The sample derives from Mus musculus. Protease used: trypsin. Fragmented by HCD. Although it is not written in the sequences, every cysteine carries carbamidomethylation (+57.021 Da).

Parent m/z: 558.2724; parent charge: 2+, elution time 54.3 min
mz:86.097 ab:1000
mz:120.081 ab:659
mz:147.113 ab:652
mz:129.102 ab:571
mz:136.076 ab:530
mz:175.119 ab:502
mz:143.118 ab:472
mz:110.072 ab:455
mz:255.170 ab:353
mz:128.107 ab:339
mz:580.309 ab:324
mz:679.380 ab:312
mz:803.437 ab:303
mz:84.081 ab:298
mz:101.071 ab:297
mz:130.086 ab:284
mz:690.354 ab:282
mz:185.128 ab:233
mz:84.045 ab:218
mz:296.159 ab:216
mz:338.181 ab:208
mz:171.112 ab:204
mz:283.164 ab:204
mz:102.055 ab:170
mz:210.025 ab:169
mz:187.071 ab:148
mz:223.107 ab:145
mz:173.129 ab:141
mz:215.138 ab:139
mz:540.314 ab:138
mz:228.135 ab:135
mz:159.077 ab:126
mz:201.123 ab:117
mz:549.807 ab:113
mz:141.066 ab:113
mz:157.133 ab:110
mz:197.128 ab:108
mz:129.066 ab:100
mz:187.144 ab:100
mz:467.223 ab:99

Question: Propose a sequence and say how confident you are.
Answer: ADSYVLEYR
How sure: high
Close rivals: none in contention

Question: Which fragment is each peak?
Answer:
imm E-H2O 84.05
imm L/I 86.10
imm E 102.06
imm Y 136.08
a2+ 159.08
y1+ 175.12
b2+ 187.07
y2+ 338.18
y3+ 467.22
y4+ 580.31
y5+ 679.38

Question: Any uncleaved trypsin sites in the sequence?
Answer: Missed cleavages: none.